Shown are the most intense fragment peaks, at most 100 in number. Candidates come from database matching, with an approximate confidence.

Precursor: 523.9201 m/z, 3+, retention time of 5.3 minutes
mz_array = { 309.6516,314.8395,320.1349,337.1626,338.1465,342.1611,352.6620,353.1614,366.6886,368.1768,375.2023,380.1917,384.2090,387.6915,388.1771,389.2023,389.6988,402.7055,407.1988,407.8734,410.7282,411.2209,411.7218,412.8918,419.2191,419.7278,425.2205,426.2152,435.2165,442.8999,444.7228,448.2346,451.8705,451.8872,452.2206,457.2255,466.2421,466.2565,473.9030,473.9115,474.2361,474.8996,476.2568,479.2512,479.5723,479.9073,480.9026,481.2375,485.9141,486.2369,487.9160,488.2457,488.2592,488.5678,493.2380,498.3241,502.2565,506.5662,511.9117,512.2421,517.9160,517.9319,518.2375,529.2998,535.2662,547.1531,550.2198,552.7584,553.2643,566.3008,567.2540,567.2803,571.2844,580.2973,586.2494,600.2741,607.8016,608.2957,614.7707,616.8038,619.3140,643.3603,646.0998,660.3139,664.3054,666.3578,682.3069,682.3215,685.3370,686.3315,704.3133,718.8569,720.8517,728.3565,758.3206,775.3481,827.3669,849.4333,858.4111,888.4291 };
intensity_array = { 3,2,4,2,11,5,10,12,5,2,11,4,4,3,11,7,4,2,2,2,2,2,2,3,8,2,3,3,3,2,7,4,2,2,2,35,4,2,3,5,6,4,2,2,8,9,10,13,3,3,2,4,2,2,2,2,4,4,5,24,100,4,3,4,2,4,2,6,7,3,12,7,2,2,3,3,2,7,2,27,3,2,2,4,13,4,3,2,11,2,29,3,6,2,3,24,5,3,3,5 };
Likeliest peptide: EAHKSEIAHRYND (99%)
Elemental formula: C66H100N22O23
Calculated mass: 1568.7332 Da
Error: +3.4 ppm
Cleavages seen: 11 of 12
From protein: Albumin (Alb, P07724)
Location: 25-37
Protein's organism: Mus musculus
Precursor neutral mass: 1568.738 Da
Residues the ladder does not order: Y11-N12
Peaks accounted for: b3-H2O = 320.1349 | b3 = 338.1465 | y5(2+) = 352.6620 | y6(2+) = 388.1771 | b7-H2O(2+) = 389.2023 | y7(2+) = 444.7228 | b4-H2O = 448.2346 | y11(3+) = 457.2255 | b4 = 466.2421 | y12(3+) = 480.9026 | y12(3+) iso1 = 481.2375 | b9-H2O(2+) = 493.2380 | b9(2+) = 502.2565 | prec-H2O(3+) = 517.9160 | prec-NH3(3+) = 518.2375 | b5-H2O = 535.2662 | y4-NH3 = 550.2198 | y9(2+) = 552.7584 | b5 = 553.2643 | y4 = 567.2540 | b10(2+) = 580.2973 | y10-H2O(2+) = 607.8016 | y10-NH3(2+) = 608.2957 | y10(2+) = 616.8038 | b6-H2O = 664.3054 | b6 = 682.3215 | y11(2+) = 685.3370 | y5 = 704.3133 | b12(2+) = 718.8569 | y12(2+) = 720.8517 | y6-NH3 = 758.3206 | y6 = 775.3481 | y7 = 888.4291

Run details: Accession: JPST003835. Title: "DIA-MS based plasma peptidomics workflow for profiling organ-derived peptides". Derived from Mus musculus. The sample: material: plasma; extract: endogenous peptide extract. Digestion enzyme: none used. Instrument used: timsTOF HT.